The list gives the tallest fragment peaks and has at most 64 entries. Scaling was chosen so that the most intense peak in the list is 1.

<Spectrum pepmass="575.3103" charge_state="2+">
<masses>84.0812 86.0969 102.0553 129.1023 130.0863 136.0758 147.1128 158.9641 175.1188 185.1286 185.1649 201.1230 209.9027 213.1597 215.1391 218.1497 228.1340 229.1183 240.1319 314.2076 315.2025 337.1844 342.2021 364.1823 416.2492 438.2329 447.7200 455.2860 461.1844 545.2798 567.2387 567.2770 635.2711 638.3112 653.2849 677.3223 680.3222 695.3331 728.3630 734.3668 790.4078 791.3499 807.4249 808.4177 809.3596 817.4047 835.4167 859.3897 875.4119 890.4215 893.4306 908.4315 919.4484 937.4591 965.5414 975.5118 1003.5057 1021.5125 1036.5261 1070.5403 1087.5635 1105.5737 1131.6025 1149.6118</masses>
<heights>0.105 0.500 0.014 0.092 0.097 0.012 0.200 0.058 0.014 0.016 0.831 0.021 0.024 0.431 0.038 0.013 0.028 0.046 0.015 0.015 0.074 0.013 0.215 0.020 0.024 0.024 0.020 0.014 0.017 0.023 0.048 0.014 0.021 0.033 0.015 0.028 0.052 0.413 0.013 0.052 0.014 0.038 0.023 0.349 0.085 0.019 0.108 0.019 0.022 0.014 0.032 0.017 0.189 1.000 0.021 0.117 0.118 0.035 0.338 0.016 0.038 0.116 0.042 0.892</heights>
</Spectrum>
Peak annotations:
147.1128 y1
218.1497 y2
315.2025 y3
416.2492 y4
567.2770 y5
638.3112 y6
695.3331 y7
808.4177 y8
937.4591 y9
1036.5261 y10
213.1597 b2
342.2021 b3
455.2860 b4
734.3668 b7
835.4167 b8
1003.5057 b10
129.1023 y1-H2O
130.0863 y1-NH3
201.1230 y2-NH3
677.3223 y7-H2O
790.4078 y8-H2O
919.4484 y9-H2O
817.4047 b8-H2O
185.1649 a2
314.2076 a3
807.4249 a8
975.5118 a10
1149.6118 precursor
229.1183 int. VE
84.0812 immonium K-NH3
86.0969 immonium L/I
102.0553 immonium E
Call: LVELGAETPAK with a sodium ion in place of a proton (+21.982 Da); the site is not settled
Match confidence: probable
Close rivals: none in contention
Observed mass: 1148.606 Da

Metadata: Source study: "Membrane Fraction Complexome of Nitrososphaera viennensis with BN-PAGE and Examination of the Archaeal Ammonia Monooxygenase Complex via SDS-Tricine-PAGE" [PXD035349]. The sample is from Nitrososphaera viennensis EN76. The sample: strain: EN76; material: membrane fraction; medium: freshwater medium with ammonium chloride and pyruvate; setting: continuous bioreactor culture; extract: n-dodecyl-beta-D-maltoside solubilised membrane proteins, gel bands. Proteins were digested with trypsin. These spectra were measured on Q Exactive HF. Processing: isotope clusters collapsed and converted to charge 1; other peaks left as measured.